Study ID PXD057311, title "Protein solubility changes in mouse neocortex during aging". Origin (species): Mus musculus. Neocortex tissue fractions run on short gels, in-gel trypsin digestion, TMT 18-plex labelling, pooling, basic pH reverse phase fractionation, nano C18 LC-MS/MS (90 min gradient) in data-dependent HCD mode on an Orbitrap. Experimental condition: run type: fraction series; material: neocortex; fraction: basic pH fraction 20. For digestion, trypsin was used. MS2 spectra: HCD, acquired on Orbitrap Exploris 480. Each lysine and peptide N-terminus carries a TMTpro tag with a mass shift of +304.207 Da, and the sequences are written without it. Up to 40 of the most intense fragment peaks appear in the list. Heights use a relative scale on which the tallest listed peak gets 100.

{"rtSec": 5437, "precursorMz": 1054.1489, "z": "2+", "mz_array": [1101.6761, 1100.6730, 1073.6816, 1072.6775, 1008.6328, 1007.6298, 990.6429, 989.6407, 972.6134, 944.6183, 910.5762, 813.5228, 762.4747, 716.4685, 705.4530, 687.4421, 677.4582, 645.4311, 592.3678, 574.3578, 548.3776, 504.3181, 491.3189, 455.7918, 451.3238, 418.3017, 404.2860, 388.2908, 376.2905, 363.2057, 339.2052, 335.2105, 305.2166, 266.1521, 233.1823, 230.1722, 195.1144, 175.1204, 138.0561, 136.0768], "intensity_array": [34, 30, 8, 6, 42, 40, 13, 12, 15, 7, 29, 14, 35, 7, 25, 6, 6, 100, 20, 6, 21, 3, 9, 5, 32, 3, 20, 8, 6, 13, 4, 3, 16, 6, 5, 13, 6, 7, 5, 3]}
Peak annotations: y(1) at 451.3238; y(2) at 548.3776; y(3) at 645.4311; y(4) at 716.4685; y(5) at 813.5228; y(6) at 910.5762; y(7) at 1007.6298; y(7)^2+ at 504.3181; b(1) at 404.2860; b(2) at 491.3189; b(3) at 592.3678; b(4) at 705.4530; b(5) at 762.4747; b(7) at 972.6134; b(8) at 1100.6730; b(3)-18 at 574.3578; b(4)-18 at 687.4421; a(1) at 376.2905; a(4) at 677.4582; a(7) at 944.6183; a(8) at 1072.6775; int(PP) at 195.1144; int(PPA) at 266.1521; int(PLQ) at 339.2052; int(PPPA) at 363.2057; cleaved tag at 305.2166; y(7) 13C at 1008.6328; a(8) 13C at 1073.6816; b(8) 13C at 1101.6761
What it could be:
  VSTLGPLQPPPAPPK (0.99)
Modifications: only the fixed ones | Formula: C86[13C]14H165N19[15N]4O25 | Precursor mass error: +6.4 ppm | Explained intensity: 88% | Bonds covered: 13 of 14 | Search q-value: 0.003 | Protein: Liprin-alpha 4 (Ppfia4, B8QI36) | Location: 1149-1163 | Taxon: Mus musculus | Order not fixed by the main ion series: P6-L7